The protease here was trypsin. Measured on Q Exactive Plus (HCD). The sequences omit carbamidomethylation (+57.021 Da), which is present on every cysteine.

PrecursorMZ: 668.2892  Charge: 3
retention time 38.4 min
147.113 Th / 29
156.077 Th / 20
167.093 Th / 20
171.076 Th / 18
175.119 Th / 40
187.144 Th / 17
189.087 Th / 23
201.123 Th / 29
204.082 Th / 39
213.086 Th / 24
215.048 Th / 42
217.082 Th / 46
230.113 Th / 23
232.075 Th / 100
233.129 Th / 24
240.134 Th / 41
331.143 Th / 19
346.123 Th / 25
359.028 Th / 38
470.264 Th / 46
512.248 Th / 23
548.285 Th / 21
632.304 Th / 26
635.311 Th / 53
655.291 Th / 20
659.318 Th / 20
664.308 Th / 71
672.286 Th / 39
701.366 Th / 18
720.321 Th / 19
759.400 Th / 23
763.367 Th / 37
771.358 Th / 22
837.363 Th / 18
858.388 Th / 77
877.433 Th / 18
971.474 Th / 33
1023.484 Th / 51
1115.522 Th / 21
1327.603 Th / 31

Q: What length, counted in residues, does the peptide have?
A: The peptide is 19 residues long.

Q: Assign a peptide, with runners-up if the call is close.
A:
* ACVTDEPDGSISVCNGHGK | 99%

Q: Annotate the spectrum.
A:
147.113 y1
672.286 y6
771.358 y7
858.388 y8
971.474 y9
1115.522 y11
1327.603 y13
664.308 y13++
232.075 b2
331.143 b3
720.321 y14-NH3++
204.082 a2
189.087 internal TD-CO
201.123 internal VT
213.086 internal PD
217.082 internal TD
346.123 internal TDE

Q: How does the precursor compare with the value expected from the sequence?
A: m/z (calc) = 668.2913; error = -3.1 ppm.

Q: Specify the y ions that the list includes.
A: y1, y6, y7, y8, y9, y11 and y13.

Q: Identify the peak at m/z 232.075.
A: Peak m/z 232.075 -> b2: the first 2 residues (AC), charge 1+.

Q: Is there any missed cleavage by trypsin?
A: None were missed.